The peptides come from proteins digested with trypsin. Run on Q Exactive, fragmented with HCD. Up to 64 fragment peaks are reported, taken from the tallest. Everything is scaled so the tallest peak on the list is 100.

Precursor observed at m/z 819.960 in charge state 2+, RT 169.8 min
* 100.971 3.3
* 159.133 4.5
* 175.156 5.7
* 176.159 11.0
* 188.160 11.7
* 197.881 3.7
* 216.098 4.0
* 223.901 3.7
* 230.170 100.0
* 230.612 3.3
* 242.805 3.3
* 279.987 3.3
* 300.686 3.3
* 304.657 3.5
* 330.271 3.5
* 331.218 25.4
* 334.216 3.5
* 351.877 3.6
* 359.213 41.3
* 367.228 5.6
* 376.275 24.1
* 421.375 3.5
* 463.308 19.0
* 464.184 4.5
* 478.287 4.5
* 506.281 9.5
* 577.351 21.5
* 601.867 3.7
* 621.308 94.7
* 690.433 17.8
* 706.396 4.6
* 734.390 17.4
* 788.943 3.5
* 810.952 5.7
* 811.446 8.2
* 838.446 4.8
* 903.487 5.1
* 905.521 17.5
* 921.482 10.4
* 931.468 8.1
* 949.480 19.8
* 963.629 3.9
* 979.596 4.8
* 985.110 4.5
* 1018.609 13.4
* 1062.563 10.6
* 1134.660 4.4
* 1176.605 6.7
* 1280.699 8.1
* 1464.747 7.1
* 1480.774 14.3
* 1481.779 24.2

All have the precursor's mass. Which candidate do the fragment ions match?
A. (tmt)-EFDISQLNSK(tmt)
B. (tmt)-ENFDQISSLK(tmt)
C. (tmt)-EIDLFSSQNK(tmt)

(A)
Tally of matched b and y ions: 14 for A, 3 for B and 3 for C.

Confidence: 99%
Identified fragments:
ion	m/z
SQ internal	216.098
cleaved tag	230.170
a1	331.218
b1	359.213
y1	376.275
y2	463.308
a2	478.287
b2	506.281
y3	577.351
b3	621.308
y4	690.433
a4	706.396
b4	734.390
precursor-H2O 2+	810.952
precursor-NH3 2+	811.446
y6	905.521
a6	921.482
b6-H2O	931.468
b6	949.480
y7	1018.609
b7	1062.563
b8	1176.605
y9	1280.699